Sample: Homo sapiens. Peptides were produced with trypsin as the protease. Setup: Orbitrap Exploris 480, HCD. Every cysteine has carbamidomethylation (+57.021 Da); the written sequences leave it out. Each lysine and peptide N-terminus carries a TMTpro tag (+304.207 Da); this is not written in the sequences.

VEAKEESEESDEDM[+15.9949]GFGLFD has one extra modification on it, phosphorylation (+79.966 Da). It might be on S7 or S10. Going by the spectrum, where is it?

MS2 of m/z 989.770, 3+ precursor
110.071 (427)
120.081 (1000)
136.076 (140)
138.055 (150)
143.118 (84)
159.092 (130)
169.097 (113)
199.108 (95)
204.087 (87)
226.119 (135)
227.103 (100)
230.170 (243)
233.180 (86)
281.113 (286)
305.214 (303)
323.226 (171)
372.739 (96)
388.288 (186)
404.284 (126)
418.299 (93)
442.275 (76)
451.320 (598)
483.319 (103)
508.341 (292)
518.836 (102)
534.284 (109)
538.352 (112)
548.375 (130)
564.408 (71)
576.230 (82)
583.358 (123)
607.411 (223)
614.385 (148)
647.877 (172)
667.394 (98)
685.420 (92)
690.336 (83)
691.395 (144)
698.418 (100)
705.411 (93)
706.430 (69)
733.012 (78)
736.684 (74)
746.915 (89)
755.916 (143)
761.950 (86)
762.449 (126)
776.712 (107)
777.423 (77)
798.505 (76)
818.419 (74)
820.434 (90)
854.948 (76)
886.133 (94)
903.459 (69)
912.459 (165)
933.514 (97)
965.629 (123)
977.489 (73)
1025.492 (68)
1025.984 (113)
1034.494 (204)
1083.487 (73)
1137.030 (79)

The residue carrying it is S10: VEAKEESEES[+79.9663]DEDM[+15.9949]GFGLFD. Looking at b7²⁺ at 691.395, b8²⁺ at 755.916 and b9²⁺ at 820.434, the match is with S10, not with S7.

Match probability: 95%
Fragment ions:
120.081: F immonium
281.113: y2
305.214: intact tag
404.284: b1
518.836: b4²⁺
583.358: b5²⁺
647.877: b6²⁺
691.395: b7²⁺
746.915: b8-H2O²⁺
755.916: b8²⁺
820.434: b9²⁺
854.948: b10-H3PO4²⁺
912.459: b11-H3PO4²⁺
1034.494: b13-H3PO4²⁺
1083.487: b13²⁺